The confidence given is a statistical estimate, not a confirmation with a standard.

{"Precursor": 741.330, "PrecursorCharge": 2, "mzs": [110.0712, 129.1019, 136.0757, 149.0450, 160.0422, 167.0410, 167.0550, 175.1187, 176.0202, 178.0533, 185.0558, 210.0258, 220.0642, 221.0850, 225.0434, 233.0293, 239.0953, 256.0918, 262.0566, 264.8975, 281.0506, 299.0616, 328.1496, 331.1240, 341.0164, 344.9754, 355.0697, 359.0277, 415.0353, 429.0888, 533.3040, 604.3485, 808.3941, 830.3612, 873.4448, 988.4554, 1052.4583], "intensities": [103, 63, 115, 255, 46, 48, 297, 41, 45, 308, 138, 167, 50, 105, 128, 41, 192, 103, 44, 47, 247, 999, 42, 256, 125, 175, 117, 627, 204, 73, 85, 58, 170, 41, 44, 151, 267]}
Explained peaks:
175.1187 → y1
533.3040 → y5
604.3485 → y6
808.3941 → y8
1052.4583 → y10
331.1240 → b4
873.4448 → y9-CH4SO
185.0558 → b2-H2O
256.0918 → b3-H2O
Rank 1: DSAGVDEGM(+15.99)AGLSTR
Reliability: 0.90
Modified residues: oxidation on M9
Molecular formula: C57H96N18O26S
Theoretical neutral mass: 1480.6464 Da
Intensity explained: 19%
Backbone bonds with an ion: 6 of 14
Measured neutral mass: 1480.645 Da

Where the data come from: Enzyme: trypsin. Spectra were acquired on Orbitrap Fusion. Multiply charged fragments may be listed at their singly charged m/z, since the data were charge-deconvoluted.